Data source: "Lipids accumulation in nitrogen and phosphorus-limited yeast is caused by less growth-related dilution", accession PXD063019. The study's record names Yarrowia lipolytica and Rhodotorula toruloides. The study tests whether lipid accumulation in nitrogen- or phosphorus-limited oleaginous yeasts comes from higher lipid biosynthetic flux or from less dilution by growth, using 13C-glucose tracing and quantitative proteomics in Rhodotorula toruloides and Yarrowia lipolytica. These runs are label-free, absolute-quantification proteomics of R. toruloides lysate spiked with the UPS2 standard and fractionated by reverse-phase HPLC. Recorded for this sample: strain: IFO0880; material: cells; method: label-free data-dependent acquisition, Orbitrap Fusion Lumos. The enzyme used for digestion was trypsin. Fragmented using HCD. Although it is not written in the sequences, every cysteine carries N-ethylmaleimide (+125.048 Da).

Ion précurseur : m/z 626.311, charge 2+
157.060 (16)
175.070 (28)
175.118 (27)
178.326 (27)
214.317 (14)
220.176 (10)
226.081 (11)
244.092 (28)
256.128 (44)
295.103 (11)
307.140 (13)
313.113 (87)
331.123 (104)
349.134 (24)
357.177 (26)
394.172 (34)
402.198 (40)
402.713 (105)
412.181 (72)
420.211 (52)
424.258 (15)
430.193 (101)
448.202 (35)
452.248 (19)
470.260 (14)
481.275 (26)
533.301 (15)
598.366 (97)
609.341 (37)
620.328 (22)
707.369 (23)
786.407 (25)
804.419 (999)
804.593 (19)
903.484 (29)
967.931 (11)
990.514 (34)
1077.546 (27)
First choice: SSSSVPSSLASSR
Probability: 99%
Modifications: none
Calculated monoisotopic mass: 1250.6103 Da
Cleavages seen: 9 of 12
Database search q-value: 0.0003
Protein match: Aurora kinase (FGENESH: predicted gene_11.127, A0A0K3CMU6)
Protein positions: 487-499
Order not shown by the fragments: A10-S12
Fragment ions: b2-H2O = 157.060; b2 = 175.070; y1 = 175.118; b3-H2O = 244.092; b4-H2O = 331.123; b4 = 349.134; y8²⁺ = 402.713; y4 = 420.211; b5-H2O = 430.193; b5 = 448.202; y9²⁺ = 452.248; y5 = 533.301; y6 = 620.328; y7 = 707.369; y8-H2O = 786.407; y8 = 804.419; y9 = 903.484; y10 = 990.514; y11 = 1077.546